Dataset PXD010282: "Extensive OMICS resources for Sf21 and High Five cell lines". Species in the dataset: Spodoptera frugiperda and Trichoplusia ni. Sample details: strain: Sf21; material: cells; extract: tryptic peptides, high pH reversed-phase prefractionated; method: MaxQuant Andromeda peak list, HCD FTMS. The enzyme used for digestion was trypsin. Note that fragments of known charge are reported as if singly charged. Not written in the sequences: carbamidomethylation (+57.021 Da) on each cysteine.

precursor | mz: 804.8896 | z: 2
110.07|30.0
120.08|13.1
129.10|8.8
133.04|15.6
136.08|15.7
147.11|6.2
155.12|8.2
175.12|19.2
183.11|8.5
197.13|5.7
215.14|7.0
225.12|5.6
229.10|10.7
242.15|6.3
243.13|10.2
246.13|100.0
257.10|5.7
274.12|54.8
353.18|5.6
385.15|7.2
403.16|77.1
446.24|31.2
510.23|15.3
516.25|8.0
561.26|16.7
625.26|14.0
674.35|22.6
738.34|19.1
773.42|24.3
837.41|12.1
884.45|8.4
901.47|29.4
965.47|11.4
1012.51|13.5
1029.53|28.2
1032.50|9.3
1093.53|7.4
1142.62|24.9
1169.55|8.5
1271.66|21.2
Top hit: CLELQQVIDTSM(+15.99)R
Match confidence: very high
Runners-up: nothing close
Modifications: oxidation on M12; Monoisotopic mass: 1607.7647 Da; Error: -0.1 ppm; Share of listed intensity explained: 79%; Residues the ladder does not order: C1-L2, T10-M12
Explained peaks:
133.04,a_1
175.12,y_1
215.14,int LE-CO
225.12,int LE-H2O
242.15,int LQ
243.13,int LE
246.13,a_2
274.12,b_2
385.15,b_3-H2O
403.16,b_3
446.24,y_4-CH4SO
510.23,y_4
516.25,b_4
561.26,y_5-CH4SO
625.26,y_5
674.35,y_6-CH4SO
738.34,y_6
773.42,y_7-CH4SO
837.41,y_7
901.47,y_8-CH4SO
965.47,y_8
1029.53,y_9-CH4SO
1093.53,y_9
1142.62,y_10-CH4SO
1271.66,y_11-CH4SO